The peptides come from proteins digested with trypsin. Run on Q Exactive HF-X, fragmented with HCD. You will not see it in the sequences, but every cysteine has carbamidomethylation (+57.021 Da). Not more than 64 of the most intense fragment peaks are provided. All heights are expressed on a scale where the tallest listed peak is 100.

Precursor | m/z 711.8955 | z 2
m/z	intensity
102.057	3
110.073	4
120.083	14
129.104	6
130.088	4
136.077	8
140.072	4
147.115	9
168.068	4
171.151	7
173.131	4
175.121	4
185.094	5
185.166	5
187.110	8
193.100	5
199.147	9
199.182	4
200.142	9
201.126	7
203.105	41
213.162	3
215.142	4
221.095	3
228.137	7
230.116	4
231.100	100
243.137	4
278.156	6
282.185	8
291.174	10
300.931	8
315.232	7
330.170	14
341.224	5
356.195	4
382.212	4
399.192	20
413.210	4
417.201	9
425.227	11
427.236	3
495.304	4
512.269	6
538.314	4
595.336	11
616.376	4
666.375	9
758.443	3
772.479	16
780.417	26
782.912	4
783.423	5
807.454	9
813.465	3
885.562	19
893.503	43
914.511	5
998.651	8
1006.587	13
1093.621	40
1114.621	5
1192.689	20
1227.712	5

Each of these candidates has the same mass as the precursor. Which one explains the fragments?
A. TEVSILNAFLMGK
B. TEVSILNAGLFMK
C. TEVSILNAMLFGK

B; TEVSILNAGLFMK. Count the b and y ions that match: 11 for A, 14 for B and 11 for C.

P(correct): 0.99
Labelled peaks: imm. E 102.057 | imm. F 120.083 | y1-H2O 129.104 | y1-NH3 130.088 | y1 147.115 | int. SI-CO 173.131 | int. VS 187.110 | int. LN-CO 200.142 | int. SI 201.126 | a2 203.105 | int. LN 228.137 | b2 231.100 | y2 278.156 | b3 330.170 | int. ILN 341.224 | int. LNAG 356.195 | b4-H2O 399.192 | b4 417.201 | y3 425.227 | y4 538.314 | y5 595.336 | y6 666.375 | y7 780.417 | y8 893.503 | y9 1006.587 | y10 1093.621 | y11 1192.689